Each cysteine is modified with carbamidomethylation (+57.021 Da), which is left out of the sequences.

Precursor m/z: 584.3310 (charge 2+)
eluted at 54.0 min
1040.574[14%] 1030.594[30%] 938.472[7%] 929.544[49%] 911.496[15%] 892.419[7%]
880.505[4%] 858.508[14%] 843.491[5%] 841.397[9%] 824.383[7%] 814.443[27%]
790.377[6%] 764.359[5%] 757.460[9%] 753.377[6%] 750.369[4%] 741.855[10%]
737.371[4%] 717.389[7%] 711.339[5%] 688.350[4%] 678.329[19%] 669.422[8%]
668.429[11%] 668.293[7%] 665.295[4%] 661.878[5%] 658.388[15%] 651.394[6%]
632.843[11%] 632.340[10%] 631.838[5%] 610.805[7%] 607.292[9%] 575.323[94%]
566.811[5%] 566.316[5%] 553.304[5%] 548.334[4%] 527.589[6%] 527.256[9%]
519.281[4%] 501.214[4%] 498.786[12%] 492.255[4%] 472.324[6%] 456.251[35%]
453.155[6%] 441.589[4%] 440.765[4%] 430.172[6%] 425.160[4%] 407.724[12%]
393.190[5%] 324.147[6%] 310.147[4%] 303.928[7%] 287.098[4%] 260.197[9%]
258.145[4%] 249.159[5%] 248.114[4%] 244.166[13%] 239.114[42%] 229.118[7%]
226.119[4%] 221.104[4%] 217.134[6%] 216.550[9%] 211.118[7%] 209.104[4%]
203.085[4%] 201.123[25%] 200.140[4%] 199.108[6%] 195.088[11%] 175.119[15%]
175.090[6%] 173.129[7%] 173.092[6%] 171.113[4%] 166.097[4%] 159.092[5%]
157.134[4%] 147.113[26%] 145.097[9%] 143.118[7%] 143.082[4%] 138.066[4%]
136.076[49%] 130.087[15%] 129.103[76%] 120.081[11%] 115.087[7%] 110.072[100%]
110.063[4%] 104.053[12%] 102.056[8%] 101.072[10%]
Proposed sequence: HTATVGEALLR (prob. 99%)
Formula: C50H86N16O16; Theoretical neutral mass: 1166.6408 Da; Mass error: +5.7 ppm; Bond coverage: 7 of 10; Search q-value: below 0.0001; Protein match: Golgin subfamily A member 4 (Golga4, Q91VW5); Position in protein: 1271-1281; Order not shown by the fragments: G6-E7, A8-L10
Fragment assignments: 102.056 [imm E], 110.072 [imm H], 175.119 [y1], 211.118 [a2], 221.104 [b2-18], 239.114 [b2], 258.145 [int TVG], 310.147 [b3], 393.190 [b4-18], 472.324 [y4], 492.255 [b5-18], 575.323 [parent-18(2+)], 658.388 [y6], 678.329 [b7-18], 757.460 [y7], 858.508 [y8], 929.544 [y9], 1030.594 [y10]
Apparently also in the isolation window: NHGANLAYPPGSTSPIR (3+, m/z 584.63): 607.292 [b6], 717.389 [y7], 814.443 [y8], 841.397 [b8], 911.496 [y9]

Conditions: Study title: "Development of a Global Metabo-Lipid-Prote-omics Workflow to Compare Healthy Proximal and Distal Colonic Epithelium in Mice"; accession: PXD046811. The specimen is from Mus musculus. Conditions of this sample: genotype: wild type; health: healthy. The protein sample was treated with trypsin for digestion. MS instrument: Q Exactive HF-X | fragmentation: HCD.